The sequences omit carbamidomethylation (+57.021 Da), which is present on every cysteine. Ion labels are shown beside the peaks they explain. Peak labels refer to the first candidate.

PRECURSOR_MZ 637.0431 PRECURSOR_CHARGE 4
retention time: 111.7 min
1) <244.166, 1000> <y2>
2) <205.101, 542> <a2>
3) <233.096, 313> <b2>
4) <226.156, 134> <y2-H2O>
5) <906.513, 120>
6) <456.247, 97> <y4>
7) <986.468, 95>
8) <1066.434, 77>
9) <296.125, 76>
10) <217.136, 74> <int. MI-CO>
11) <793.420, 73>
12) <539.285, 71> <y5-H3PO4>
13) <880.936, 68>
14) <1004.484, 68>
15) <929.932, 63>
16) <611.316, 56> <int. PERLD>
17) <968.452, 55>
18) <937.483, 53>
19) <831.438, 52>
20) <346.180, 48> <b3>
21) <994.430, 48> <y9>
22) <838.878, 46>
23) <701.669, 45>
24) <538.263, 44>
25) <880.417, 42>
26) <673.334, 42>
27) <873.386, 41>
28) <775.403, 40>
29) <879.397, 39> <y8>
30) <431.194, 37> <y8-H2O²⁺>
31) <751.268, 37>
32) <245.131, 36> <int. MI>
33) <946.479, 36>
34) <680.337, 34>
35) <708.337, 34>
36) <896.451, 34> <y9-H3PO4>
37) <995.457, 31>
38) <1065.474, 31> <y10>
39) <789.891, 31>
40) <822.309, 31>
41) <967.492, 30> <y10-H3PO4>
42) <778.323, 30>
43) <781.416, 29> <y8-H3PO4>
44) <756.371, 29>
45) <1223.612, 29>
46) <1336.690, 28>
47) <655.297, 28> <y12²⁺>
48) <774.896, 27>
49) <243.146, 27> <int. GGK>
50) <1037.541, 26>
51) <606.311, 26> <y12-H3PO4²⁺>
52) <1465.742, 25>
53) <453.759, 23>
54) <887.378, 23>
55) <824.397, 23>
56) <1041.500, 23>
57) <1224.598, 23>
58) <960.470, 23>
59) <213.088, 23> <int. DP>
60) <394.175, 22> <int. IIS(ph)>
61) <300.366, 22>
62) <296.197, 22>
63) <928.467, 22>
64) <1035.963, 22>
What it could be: {"TMIIS(ph)PERLDPFADGGKT(ph)PDPK": "strong"}
Modified residues: phosphorylation on S5 and phosphorylation on T18 | Elemental formula: C105H171N27O40P2S | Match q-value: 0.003 | Organism: Homo sapiens

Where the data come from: Sample organism: Homo sapiens. Sample conditions: strain: Jurkat (CD22BBz CAR clone) co-incubated with NALM6; material: cells; time: 15 min co-incubation; extract: phosphopeptides (TiO2 and Fe-NTA enrichment); fraction: high pH fraction 6. Digest: trypsin. Precursors were fragmented using HCD; instrument: Q Exactive HF-X.